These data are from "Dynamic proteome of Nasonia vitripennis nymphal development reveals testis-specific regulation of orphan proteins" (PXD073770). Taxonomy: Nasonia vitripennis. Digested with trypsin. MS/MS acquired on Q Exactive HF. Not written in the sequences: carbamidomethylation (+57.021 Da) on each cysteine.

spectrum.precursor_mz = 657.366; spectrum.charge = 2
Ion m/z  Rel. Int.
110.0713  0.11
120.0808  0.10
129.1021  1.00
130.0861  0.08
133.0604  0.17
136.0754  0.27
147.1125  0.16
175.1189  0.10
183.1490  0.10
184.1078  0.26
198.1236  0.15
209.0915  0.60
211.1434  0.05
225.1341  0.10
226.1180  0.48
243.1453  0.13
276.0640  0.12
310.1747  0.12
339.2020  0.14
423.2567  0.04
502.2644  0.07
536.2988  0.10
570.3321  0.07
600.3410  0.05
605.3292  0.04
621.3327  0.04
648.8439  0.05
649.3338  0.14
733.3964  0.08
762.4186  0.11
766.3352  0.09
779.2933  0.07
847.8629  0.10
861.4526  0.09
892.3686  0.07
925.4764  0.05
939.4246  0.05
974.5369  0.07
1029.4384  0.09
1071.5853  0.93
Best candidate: NKPLQYFLYK (firm)
Chemical formula: C65H96N14O15; Explained intensity: 68%; Bond coverage: 9 of 9; Protein's organism: Nasonia vitripennis; Order not shown by the fragments: none
Ion assignments: imm F (120.08); y1-H2O (129.10); y1-NH3 (130.09); imm Y (136.08); y1 (147.11); internal-PL-CO (183.15); internal-PL (211.14); b2-H2O (225.13); b2-NH3 (226.12); b2 (243.15); y2 (310.17); internal-PLQ (339.20); y3 (423.26); internal-PLQY (502.26); y8(2+) (536.30); y4 (570.33); y9(2+) (600.34); prec-NH3(2+) (648.84); internal-PLQYF (649.33); y5 (733.40); internal-PLQYFL (762.42); y6 (861.45); y7 (974.54); y8 (1071.59)